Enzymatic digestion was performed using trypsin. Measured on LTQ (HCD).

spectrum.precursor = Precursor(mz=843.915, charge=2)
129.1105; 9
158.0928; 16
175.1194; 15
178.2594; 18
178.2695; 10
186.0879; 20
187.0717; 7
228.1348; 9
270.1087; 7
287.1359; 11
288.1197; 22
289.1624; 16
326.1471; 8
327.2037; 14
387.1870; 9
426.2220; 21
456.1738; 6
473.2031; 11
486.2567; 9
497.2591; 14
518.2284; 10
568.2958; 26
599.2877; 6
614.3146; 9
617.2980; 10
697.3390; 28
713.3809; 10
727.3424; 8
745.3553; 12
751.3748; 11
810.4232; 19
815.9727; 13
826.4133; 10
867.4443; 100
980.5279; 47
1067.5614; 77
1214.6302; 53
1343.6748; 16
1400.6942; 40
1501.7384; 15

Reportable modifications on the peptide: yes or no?
No modification to report.

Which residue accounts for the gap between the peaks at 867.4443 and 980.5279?
The residue mass of leucine or isoleucine (L/I) is 113.0841, which matches the gap of 113.0836.

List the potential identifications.
NATGEFSLGLEAAHNR 99%

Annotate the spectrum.
a2 (158.0928), y1 (175.1194), b2 (186.0879), GE internal (187.0717), b3-NH3 (270.1087), b3 (287.1359), TGE internal (288.1197), y2 (289.1624), b4-H2O (326.1471), y3 (426.2220), b5-NH3 (456.1738), b5 (473.2031), y4 (497.2591), y5 (568.2958), y6 (697.3390), y14++ (751.3748), y7 (810.4232), y8 (867.4443), y9 (980.5279), y10 (1067.5614), y11 (1214.6302), y12 (1343.6748), y13 (1400.6942), y14 (1501.7384)

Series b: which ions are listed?
b2, b3 and b5.

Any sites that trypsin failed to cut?
None were missed.

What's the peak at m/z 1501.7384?
At m/z 1501.7384 the ion is y14, which denotes the last 14 residues (TGEFSLGLEAAHNR), charge 1+.